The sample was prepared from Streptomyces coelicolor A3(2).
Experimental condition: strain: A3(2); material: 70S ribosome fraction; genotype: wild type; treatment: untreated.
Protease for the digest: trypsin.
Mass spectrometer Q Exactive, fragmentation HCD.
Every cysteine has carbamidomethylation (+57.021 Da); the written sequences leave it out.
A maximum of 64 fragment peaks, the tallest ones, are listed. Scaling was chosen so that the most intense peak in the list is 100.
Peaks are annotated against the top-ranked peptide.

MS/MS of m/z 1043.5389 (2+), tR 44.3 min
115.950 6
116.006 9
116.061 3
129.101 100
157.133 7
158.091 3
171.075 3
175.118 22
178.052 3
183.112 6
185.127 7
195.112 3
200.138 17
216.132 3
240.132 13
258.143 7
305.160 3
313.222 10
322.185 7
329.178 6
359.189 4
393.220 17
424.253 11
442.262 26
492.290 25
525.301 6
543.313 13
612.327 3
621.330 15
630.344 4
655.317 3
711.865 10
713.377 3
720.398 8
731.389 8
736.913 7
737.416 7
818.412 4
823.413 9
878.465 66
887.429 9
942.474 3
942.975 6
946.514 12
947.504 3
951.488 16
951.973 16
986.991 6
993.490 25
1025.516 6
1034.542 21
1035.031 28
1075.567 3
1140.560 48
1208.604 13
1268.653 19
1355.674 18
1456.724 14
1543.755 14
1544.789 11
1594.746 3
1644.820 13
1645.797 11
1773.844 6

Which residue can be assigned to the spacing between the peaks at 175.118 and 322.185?
The interval measures 147.067 and matches phenylalanine (F), residue mass 147.068.

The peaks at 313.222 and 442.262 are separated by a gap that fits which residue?
A gap of 129.040 fits glutamate (E), residue mass 129.043.

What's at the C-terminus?
Residue: arginine (R).

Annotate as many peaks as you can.
y8 at 878.465, y10 at 1140.560, precursor-17(2+) at 1035.031, b4 at 442.262, y4 at 492.290, y9 at 993.490, y1 at 175.118, precursor-18(2+) at 1034.542, y11 at 1268.653, y12 at 1355.674, y3 at 393.220, int(AK) at 200.138, y17(2+) at 951.488, y5 at 621.330, y14 at 1543.755, y13 at 1456.724, y15 at 1644.820, b11 at 1208.604, int(KE-18) at 240.132, b5 at 543.313, b9 at 946.514, b4-18 at 424.253, b3 at 313.222, y16(2+) at 887.429, y6 at 720.398, b7 at 731.389, b2 at 185.127, a2 at 157.133, y2 at 322.185, int(KE) at 258.143, y16 at 1773.844, int(AKE) at 329.178, b5-18 at 525.301, y17-18(2+)+i at 942.975, y18(2+) at 986.991, int(KET) at 359.189, b6 at 630.344, b8 at 818.412, b6-18 at 612.327, int(SK) at 216.132, y2-17 at 305.160, y17-18(2+) at 942.474, b10-18 at 1075.567, b7-18 at 713.377, y1-17 at 158.091

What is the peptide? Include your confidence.
LAKETSTSKFDGTVEVAFR (99%)

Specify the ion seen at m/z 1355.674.
m/z 1355.674 = y12; the last 12 residues (SKFDGTVEVAFR), charge 1+.

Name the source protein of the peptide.
Large ribosomal subunit protein uL1 (rplA, P48950), residues 29 to 47.

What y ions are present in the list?
y1, y2, y3, y4, y5, y6, y8, y9, y10, y11, y12, y13, y14, y15, y16, y17 and y18.

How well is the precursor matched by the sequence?
Theoretical m/z 1043.5444; mass error -5.3 ppm.